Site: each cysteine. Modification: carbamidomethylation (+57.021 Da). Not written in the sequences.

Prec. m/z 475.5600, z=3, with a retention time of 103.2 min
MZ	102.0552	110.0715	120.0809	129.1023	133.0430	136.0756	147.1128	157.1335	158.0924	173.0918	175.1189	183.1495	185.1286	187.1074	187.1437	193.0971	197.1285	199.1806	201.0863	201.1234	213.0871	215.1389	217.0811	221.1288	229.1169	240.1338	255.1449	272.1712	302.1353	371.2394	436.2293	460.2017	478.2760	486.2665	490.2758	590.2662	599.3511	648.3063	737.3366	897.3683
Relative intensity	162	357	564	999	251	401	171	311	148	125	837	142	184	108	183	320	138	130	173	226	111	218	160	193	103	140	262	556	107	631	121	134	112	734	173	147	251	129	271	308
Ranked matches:
  IAETLCFDYHR	99%
Modified residues: only the fixed ones
Theoretical neutral mass: 1423.6554 Da
Share of listed intensity explained: 38%
Precursor neutral mass: 1423.658 Da
Order taken from the database: I1-A2, E3-L5, D8-H10
Identified fragments: imm(E) 102.0552 | imm(H) 110.0715 | imm(F) 120.0809 | imm(C(cam)) 133.0430 | imm(Y) 136.0756 | a2 157.1335 | y1-NH3 158.0924 | y1 175.1189 | b2 185.1286 | int. AET 302.1353 | y4 590.2662 | y5 737.3366 | y6 897.3683

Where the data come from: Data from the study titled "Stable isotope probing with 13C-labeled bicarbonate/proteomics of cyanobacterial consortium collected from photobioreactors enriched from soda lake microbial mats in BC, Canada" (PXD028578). Sample conditions: organism: cyanobacterial consortium (Candidatus Phormidium alkaliphilum with heterotrophic bacteria); material: cell pellet; treatment: 13C-bicarbonate (2% 13C); setting: stirred photobioreactor, 16:8 h light:dark. Enzyme used for proteolysis: trypsin. Note that the data were acquired on Q Exactive with HCD fragmentation.